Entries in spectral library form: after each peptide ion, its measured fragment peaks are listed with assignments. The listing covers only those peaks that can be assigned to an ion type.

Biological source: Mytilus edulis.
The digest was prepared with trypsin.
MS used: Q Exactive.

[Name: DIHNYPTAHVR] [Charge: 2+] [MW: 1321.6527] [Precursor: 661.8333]
mz  INTENSITY  annotation
110.071  100  immonium H
136.075  10  immonium Y
175.119  20  y1
201.122  15  a2
224.114  3  internal HN-CO
251.148  9  internal IH
252.108  27  internal HN
274.184  3  y2
340.695  4  y6(2+)
348.165  14  b3-H2O
366.176  43  b3
394.219  3  y3-NH3
415.168  3  internal HNY
452.224  4  a4
480.218  25  b4
539.262  10  y9-NH3(2+)
547.775  21  y9(2+)
583.325  4  y5
615.283  3  a5
643.278  3  b5
680.381  86  y6
826.420  3  y7-NH3
843.445  40  y7
940.452  13  y8-NH3
957.487  86  y8
Reliability: 99%

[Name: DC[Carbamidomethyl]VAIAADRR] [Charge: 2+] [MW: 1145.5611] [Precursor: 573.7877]
mz  INTENSITY  annotation
86.097  58  immonium L/I
88.040  12  a1
112.087  18  immonium R-NH3
175.118  97  y1
232.111  18  internal C[Carbamidomethyl]V-CO
248.070  17  a2
260.106  11  internal C[Carbamidomethyl]V
276.064  100  b2
313.209  22  y2-H2O
314.193  13  y2-NH3
331.141  12  internal C[Carbamidomethyl]VA
331.219  87  y2
351.203  23  y6(2+)
375.132  72  b3
386.723  9  y7(2+)
446.170  50  b4
500.260  11  y4-NH3
516.273  86  y9(2+)
559.255  10  b5
564.782  12  p-H2O(2+)
565.274  12  p-NH3(2+)
570.308  15  y5-H2O
571.291  30  y5-NH3
588.321  23  y5
683.392  12  y6-H2O
684.379  25  y6-NH3
701.400  11  y6
754.426  15  y7-H2O
755.415  52  y7-NH3
772.439  18  y7
854.483  14  y8-NH3
Reliability: 99%

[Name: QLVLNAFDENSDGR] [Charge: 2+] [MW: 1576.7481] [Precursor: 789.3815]
mz  INTENSITY  annotation
120.080  36  immonium F
175.118  34  y1
185.165  16  internal LV-CO
213.159  16  internal LV
214.154  62  a2
224.139  42  b2-H2O
225.122  9  b2-NH3
232.140  63  y2
242.149  49  b2
299.170  8  internal LNA
323.208  12  b3-H2O
324.191  16  b3-NH3
341.216  86  b3
548.246  14  y5
622.354  30  b6-NH3
677.280  64  y6
780.385  16  p-H2O(2+)
780.866  11  p-NH3(2+)
792.311  42  y7
939.373  62  y8
1010.410  68  y9
1107.426  17  y10-NH3
1124.443  72  y10
1237.539  100  y11
1336.612  58  y12
Reliability: 99%

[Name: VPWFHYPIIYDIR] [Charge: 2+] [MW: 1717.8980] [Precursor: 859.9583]
mz  INTENSITY  annotation
120.080  24  immonium F
136.075  11  immonium Y
159.091  25  immonium W
169.133  10  a2
175.118  24  y1
183.148  7  internal PI-CO
197.128  9  b2
201.123  7  internal DI-CO
211.144  6  internal PI
229.117  5  internal DI
256.146  5  internal PW-CO
271.177  5  y2-NH3
273.134  5  internal HY-CO
284.138  22  internal PW
285.135  19  internal FH
288.202  100  y2
301.127  5  internal HY
383.205  10  b3
471.209  5  internal WFH
568.264  9  internal PWFH
639.341  7  a5
667.334  6  b5
830.398  11  b6
889.513  85  y7
1052.574  35  y8
1189.640  37  y9
1190.633  45  y9 M+1
1336.695  18  y10
1337.708  22  y10 M+1
Reliability: 99%

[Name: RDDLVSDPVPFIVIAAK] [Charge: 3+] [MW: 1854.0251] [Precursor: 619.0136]
mz  INTENSITY  annotation
129.102  8  y1-H2O
130.085  3  y1-NH3
147.112  6  y1
169.133  4  internal PV-CO
185.163  2  internal LV-CO
197.128  1  internal PV
203.066  3  internal SD
213.159  3  internal LV
217.132  15  internal PF-CO
218.149  3  y2
245.127  20  internal PF
289.186  4  y3
300.159  2  b5(2+)
334.672  1  b6-H2O(2+)
358.211  17  internal PFI
360.225  2  internal FIV
370.135  1  b3-NH3
387.160  10  b3
402.269  8  y4
429.775  10  y8(2+)
440.707  1  b8-H2O(2+)
449.716  4  b8(2+)
457.279  10  internal VPFI
500.245  20  b4
501.337  10  y5
570.362  5  internal PFIVI
599.309  12  b5
614.419  14  y6
641.399  8  internal PFIVIA
668.331  8  b6-H2O
686.346  8  b6
761.487  12  y7
783.361  7  b7-H2O
784.349  7  b7-NH3
801.370  100  b7
858.542  44  y8
898.426  10  b8
969.496  14  a9
997.495  14  b9
1054.656  1  y10
Reliability: 99%

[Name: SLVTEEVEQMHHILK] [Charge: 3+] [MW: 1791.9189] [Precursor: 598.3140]
mz  INTENSITY  annotation
129.102  11  y1-H2O
130.086  6  y1-NH3
147.112  11  y1
173.128  100  a2
183.112  8  b2-H2O
201.123  47  b2
203.102  13  internal TE-CO
213.086  6  internal TE-H2O
223.154  4  internal HI-CO
229.117  8  internal EV
231.097  15  internal TE
251.149  6  internal HI
259.090  7  internal EE
260.196  11  y2
360.139  15  internal TEE
373.280  5  y3
510.337  14  y4
632.323  4  y10(2+)
633.304  6  b11-H2O(2+)
647.396  10  y5
747.370  8  y12(2+)
778.445  7  y6
889.464  5  y7-NH3
906.501  6  y7
1035.540  16  y8
1134.613  8  y9
1263.636  7  y10
Reliability: 99%